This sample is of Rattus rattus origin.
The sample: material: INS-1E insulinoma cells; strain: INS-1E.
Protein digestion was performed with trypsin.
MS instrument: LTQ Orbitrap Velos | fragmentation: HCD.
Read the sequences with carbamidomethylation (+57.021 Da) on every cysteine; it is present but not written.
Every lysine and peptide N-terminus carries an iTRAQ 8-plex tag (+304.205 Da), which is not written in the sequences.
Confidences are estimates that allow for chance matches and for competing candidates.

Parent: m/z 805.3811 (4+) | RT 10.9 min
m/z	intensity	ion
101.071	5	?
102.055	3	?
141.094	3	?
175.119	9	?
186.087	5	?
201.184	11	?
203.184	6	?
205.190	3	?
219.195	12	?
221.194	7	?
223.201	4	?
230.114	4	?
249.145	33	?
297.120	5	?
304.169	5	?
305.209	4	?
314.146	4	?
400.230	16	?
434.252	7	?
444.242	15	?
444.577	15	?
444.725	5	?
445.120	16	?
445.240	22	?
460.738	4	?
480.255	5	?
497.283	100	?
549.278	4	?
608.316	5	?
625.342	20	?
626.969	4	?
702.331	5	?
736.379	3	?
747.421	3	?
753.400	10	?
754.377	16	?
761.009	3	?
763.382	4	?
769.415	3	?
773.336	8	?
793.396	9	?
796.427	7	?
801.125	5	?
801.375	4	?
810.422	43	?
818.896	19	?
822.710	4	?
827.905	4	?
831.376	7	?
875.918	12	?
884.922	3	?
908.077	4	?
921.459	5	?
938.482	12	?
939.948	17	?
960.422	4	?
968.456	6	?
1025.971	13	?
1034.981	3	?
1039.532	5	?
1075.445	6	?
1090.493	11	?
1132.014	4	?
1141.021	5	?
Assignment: unknown